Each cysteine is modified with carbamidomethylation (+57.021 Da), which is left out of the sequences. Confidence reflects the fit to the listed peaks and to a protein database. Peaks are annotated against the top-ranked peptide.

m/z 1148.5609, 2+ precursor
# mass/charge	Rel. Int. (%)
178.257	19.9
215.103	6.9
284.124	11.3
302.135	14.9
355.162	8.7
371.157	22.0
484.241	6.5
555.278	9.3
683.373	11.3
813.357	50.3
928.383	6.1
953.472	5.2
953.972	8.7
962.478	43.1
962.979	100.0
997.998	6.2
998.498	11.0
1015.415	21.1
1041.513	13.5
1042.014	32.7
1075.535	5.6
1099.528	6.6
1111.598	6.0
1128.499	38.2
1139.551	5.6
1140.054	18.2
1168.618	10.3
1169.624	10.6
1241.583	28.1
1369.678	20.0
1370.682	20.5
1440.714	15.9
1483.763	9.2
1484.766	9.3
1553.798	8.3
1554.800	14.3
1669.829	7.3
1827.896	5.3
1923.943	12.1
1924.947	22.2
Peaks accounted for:
- y6, 813.36
- y7, 928.38
- y8, 1015.42
- y9, 1128.50
- y10, 1241.58
- y11, 1369.68
- y12, 1440.71
- y13, 1553.80
- y17, 1923.94
- y17^2+, 962.48
- y18^2+, 998.00
- y19^2+, 1041.51
- b2, 215.10
- b3, 302.14
- b12, 1168.62
- b15, 1483.76
- y17-H2O^2+, 953.47
- y17-NH3^2+, 953.97
- b3-H2O, 284.12
- b4-H2O, 355.16
- p-H2O^2+, 1139.55
- p-NH3^2+, 1140.05
- DSAP internal, 371.16
- PGTDL internal, 484.24
- PGTDLA internal, 555.28
- y18^2+ M+1, 998.50
- y19^2+ M+1, 1042.01
- b12 M+1, 1169.62
- y11 M+1, 1370.68
- b15 M+1, 1484.77
- y13 M+1, 1554.80
- y17 M+1, 1924.95
First choice: VDSAPGTDLAKILSDMRSQYE
Confidence in the match: confident
PTMs: none; Theoretical neutral mass: 2295.1053 Da; Error: +0.9 ppm; Bond coverage: 11 of 20; Protein match: Keratin, type I cytoskeletal 19 (KRT19, P08727); Protein's organism: Homo sapiens

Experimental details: The material is from Homo sapiens. The digesting enzyme was Glu-C. Mass spectrometer: Orbitrap Fusion Lumos. Fragmentation method: HCD.